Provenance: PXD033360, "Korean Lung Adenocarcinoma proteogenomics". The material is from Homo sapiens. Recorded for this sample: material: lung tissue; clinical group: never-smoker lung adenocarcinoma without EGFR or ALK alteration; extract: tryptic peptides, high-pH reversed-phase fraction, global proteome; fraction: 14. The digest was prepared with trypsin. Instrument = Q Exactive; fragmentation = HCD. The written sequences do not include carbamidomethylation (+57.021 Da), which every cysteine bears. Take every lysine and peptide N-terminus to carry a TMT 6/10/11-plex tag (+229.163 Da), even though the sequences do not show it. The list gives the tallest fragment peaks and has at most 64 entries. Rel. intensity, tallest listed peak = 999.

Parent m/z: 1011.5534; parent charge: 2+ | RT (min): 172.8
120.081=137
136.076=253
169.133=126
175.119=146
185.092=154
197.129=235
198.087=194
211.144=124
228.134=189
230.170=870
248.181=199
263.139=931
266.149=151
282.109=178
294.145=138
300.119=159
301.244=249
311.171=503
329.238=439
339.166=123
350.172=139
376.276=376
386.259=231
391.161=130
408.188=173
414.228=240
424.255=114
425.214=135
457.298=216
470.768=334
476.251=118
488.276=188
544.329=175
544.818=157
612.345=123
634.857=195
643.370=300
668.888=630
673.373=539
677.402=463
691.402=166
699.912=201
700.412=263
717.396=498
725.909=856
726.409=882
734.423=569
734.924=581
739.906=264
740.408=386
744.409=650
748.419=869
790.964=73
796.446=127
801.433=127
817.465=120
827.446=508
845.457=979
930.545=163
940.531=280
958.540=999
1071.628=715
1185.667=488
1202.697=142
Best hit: VGASEATLLNM[Oxidation]LNISPF
Probability correct: 0.90
Modified residues: oxidation on M11; Monoisotopic mass: 2021.0706 Da; Mass error: +10.7 ppm; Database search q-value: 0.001; Cleavage: one end was not made by the enzyme; Order not fixed by the main ion series: M11-I14, P16-F17
Explained peaks:
Imm-F	120.081
int SP	185.092
int LN	228.134
tag ion	230.170
y2	263.139
a1	301.244
b1	329.238
y3	350.172
b2	386.259
b3	457.298
b4	544.329
b5	673.373
b6	744.409
a7	817.465
b7-H2O	827.446
b7	845.457
a8	930.545
b8-H2O	940.531
b8	958.540
b9	1071.628
b10	1185.667